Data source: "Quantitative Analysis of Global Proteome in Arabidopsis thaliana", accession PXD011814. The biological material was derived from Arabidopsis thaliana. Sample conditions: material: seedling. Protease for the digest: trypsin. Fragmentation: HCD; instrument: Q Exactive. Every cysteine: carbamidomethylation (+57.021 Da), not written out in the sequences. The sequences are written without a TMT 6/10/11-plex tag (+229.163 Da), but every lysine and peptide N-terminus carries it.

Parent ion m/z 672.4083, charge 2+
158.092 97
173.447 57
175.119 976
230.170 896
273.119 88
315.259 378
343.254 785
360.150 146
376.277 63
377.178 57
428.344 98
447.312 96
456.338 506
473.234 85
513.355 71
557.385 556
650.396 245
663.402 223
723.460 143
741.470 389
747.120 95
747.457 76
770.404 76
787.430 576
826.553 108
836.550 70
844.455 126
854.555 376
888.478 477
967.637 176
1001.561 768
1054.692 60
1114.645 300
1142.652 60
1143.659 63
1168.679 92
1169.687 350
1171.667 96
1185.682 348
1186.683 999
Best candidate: LITPSILSDR
Chance of being right: 99%
Theoretical neutral mass: 1342.8023 Da
Residues whose order the peaks leave open: P4-S5, S8-D9
Peaks accounted for: 175.12 = y1; 377.18 = y3; 787.43 = y7; 888.48 = y8; 1001.56 = y9; 343.25 = b1; 456.34 = b2; 557.39 = b3; 741.47 = b5; 854.56 = b6; 967.64 = b7; 1169.69 = b9; 158.09 = y1-NH3; 273.12 = y2-NH3; 360.15 = y3-NH3; 473.23 = y4-NH3; 770.40 = y7-NH3; 723.46 = b5-H2O; 836.55 = b6-H2O; 315.26 = a1; 428.34 = a2; 826.55 = a6; 663.40 = precursor-H2O++; 230.17 = intact tag